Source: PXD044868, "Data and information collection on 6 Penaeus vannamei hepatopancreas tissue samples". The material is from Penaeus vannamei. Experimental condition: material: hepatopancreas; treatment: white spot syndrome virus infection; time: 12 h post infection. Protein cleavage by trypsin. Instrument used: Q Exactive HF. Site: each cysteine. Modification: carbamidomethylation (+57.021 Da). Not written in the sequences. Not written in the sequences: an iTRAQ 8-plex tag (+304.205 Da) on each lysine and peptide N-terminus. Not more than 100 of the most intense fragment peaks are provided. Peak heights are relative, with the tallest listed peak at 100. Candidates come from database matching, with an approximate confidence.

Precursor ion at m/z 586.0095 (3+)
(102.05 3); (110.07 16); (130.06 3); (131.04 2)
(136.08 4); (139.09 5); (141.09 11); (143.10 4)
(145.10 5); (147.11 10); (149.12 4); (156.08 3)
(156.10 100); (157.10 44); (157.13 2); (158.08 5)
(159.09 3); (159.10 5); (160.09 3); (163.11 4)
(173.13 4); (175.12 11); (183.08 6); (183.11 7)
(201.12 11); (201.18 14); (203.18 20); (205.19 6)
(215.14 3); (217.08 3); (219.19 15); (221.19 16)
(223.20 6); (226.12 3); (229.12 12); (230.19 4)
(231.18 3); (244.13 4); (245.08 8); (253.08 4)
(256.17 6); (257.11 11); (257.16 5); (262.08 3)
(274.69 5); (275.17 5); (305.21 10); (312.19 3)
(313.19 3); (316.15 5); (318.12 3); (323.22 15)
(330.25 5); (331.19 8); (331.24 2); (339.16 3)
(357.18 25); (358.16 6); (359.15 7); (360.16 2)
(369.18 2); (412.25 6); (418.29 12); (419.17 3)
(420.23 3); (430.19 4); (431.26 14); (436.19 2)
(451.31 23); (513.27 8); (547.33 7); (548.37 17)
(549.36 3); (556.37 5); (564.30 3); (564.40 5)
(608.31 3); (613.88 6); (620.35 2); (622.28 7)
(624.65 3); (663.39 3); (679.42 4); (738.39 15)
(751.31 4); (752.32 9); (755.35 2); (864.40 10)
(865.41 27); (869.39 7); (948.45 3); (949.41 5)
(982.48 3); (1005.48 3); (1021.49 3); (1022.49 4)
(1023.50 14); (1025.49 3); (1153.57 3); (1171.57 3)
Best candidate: SSEM[Oxidation]NILIPK, 0.90
PTMs: oxidation on M4
Calculated mass: 1755.0062 Da
Intensity explained: 8%
Protein match: Adenylyl cyclase-associated protein (C7M84_004819, A0A3R7PMB6)
Protein positions: 500-509
Protein's organism: Penaeus vannamei
Observed mass: 1755.007 Da
Stretches of unproven order: S1-E3
Annotation: y1 +K at 451.31 | y2 +P at 548.37 | y2++ at 274.69 | b3 +SSE at 608.31 | b4 +M[Oxidation] at 755.35 | b5 +N at 869.39 | b6 +I at 982.48 | imm E at 102.05